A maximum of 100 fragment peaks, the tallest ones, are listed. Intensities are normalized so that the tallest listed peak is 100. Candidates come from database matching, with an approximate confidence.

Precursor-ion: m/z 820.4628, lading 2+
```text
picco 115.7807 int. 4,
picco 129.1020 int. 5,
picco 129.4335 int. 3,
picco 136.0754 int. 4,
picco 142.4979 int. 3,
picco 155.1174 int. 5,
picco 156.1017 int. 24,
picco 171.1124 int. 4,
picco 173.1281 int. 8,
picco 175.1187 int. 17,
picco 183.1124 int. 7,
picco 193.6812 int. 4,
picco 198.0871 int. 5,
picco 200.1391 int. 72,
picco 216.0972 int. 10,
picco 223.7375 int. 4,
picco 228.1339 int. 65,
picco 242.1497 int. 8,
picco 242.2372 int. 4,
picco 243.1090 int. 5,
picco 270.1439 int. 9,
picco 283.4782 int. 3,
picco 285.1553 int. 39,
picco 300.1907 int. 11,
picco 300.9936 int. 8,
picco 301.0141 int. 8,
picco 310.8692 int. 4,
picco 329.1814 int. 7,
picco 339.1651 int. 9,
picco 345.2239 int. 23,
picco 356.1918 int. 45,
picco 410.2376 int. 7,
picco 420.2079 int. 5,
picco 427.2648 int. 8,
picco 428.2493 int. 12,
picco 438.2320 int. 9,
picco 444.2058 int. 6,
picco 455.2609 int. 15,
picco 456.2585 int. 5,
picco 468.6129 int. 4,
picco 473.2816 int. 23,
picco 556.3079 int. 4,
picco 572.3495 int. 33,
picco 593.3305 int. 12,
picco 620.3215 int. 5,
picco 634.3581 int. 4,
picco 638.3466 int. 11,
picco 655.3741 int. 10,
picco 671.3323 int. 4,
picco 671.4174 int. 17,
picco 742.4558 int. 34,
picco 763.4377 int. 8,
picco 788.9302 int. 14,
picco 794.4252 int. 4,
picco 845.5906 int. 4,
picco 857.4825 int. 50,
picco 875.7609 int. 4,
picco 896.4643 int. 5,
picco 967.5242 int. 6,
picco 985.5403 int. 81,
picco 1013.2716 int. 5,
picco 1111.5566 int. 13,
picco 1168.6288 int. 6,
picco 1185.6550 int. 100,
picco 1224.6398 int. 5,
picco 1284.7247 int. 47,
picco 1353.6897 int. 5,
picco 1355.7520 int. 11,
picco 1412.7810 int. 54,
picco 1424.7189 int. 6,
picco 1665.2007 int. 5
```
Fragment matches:
mz,ion
175.1187,y1
345.2239,y3
473.2816,y4
572.3495,y5
671.4174,y6
742.4558,y7
857.4825,y8
985.5403,y9
1185.6550,y10
593.3305,y10++
1284.7247,y11
1355.7520,y12
1412.7810,y13
763.4377,y14++
228.1339,b2
285.1553,b3
356.1918,b4
455.2609,b5
655.3741,b6
456.2585,y4-NH3
967.5242,y9-H2O
1168.6288,y10-NH3
634.3581,y11-NH3++
339.1651,b4-NH3
438.2320,b5-NH3
638.3466,b6-NH3
200.1391,a2
427.2648,a5
171.1124,int(IG)
242.1497,int(IGA)
300.1907,int(VK(lac))
329.1814,int(K(lac)Q)
428.2493,int(VK(lac)Q)
444.2058,int(K(lac)QD)
Leading candidate: NIGAVK(lac)QDAVVQGIR
Est. probability: 90%
Other contenders: none in contention
PTMs: lactylation on K6
Molecular formula: C70H122N22O23
Theoretical neutral mass: 1638.9053 Da
Mass error: +3.5 ppm
Bonds covered: 13 of 14
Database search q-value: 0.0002
Protein match: Acetyl-CoA carboxylase isoform X1 (LOC113213728, A0A6J1T6Z1)
Residues: 2257-2271
Measured neutral mass: 1638.911 Da
Stretches of unproven order: G13-I14

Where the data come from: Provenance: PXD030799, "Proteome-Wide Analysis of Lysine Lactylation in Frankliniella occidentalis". This sample is of Frankliniella sp. BIOUG14947-G11 origin. Recorded for this sample: material: whole insect; extract: anti-lactyllysine immunoaffinity enrichment. Digestion was done with trypsin. The mass spectrometer used was Q Exactive HF, with HCD as the fragmentation method.